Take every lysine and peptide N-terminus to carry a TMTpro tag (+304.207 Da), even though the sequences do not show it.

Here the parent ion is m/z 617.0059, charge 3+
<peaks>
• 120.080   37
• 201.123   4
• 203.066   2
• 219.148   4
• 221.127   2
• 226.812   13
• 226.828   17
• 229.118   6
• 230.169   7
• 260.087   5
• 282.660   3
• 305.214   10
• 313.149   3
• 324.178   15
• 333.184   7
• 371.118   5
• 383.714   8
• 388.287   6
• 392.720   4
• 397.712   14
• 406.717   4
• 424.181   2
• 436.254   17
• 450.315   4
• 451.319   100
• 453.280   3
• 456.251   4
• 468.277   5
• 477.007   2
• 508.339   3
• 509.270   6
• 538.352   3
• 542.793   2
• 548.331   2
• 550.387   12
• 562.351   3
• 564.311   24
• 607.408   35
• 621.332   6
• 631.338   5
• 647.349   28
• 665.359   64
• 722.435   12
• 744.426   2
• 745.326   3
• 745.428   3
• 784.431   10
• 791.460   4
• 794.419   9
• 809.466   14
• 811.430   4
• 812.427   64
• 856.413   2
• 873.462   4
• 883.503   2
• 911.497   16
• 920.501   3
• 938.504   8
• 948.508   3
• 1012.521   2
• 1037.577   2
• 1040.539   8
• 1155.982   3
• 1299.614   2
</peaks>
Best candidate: MQTFVESN[Deamidated]GVK
Probability: 99%
Molecular formula: C69[13C]14H135N15[15N]4O25S
Calculated mass: 1847.9948 Da
Error: +0.6 ppm
Cleavages seen: 10 of 10
Protein: Putative Zn-dependent protease (tldD, Q6MPA1)
Position in protein: 174-184
Species: Bdellovibrio bacteriovorus
Neutral mass: 1847.996 Da
Peak labels: y_1+ at 451.319, y_2+ at 550.387, y_3+ at 607.408, y_4+ at 722.435, y_5+ at 809.466, y_6+ at 938.504, y_7+ at 1037.577, b_1+ at 436.254, b_2+ at 564.311, b_3+ at 665.359, b_4+ at 812.427, b_5+ at 911.497, b_6+ at 1040.539, b_9+ at 1299.614, y_5-H2O+ at 791.460, y_6-H2O+ at 920.501, b_3-H2O+ at 647.349, b_4-H2O+ at 794.419, a_4+ at 784.431, a_5+ at 883.503, internal VE-CO at 201.123, internal SN[Deamidated] at 203.066, internal VE at 229.118, internal SN[Deamidated]G at 260.087, F immonium at 120.080, tag ion at 305.214

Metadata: Peptides were generated by digestion with trypsin. The peptides were measured on Orbitrap Fusion Lumos.